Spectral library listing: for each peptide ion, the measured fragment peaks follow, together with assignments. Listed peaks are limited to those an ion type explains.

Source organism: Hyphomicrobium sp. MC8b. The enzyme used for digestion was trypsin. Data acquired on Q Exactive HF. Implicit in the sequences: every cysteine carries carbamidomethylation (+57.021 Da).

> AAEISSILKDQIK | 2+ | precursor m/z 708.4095
<peaks>
1) 102.055|214 E immonium
2) 115.087|299 a2
3) 129.102|510 y1-H2O
4) 130.086|221 y1-NH3
5) 143.081|999 b2
6) 147.113|223 y1
7) 201.088|145 internal AE
8) 242.186|62 y2-H2O
9) 244.094|76 internal DQ
10) 244.129|51 a3
11) 260.199|62 y2
12) 270.145|60 internal ISS-H2O
13) 272.124|778 b3
14) 288.154|47 internal ISS
15) 357.211|63 a4
16) 371.229|47 y3-NH3
17) 385.205|71 b4
18) 401.238|47 internal ISSI
19) 503.283|232 y4
20) 516.316|48 y9 2+
21) 541.261|49 b6-H2O
22) 631.376|215 y5
23) 744.456|238 y6
24) 857.539|53 y7
25) 944.577|179 y8
26) 1031.611|524 y9
27) 1144.682|54 y10
</peaks>
Reliability: very high

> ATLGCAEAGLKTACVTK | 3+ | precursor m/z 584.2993
<peaks>
1) 129.102|999 y1-H2O
2) 130.086|233 y1-NH3
3) 133.043|243 C(cam) immonium
4) 145.097|297 a2
5) 147.112|303 y1
6) 155.081|293 b2-H2O
7) 171.113|70 internal LG
8) 173.092|448 b2
9) 201.087|226 internal AE
10) 218.060|122 internal GC
11) 230.150|71 y2-H2O
12) 248.160|356 y2
13) 268.165|104 b3-H2O
14) 289.096|70 internal GCA
15) 331.141|117 internal LGC
16) 418.136|76 internal GCAE
17) 507.263|194 y4
18) 524.793|104 y10 2+
19) 589.313|72 y11 2+
20) 624.832|75 y12 2+
21) 679.344|276 y6
22) 733.357|224 y14 2+
23) 790.405|77 y7-NH3
24) 807.437|130 y7
25) 977.540|351 y9
26) 1048.577|358 y10
27) 1248.662|80 y12
</peaks>
Reliability: very high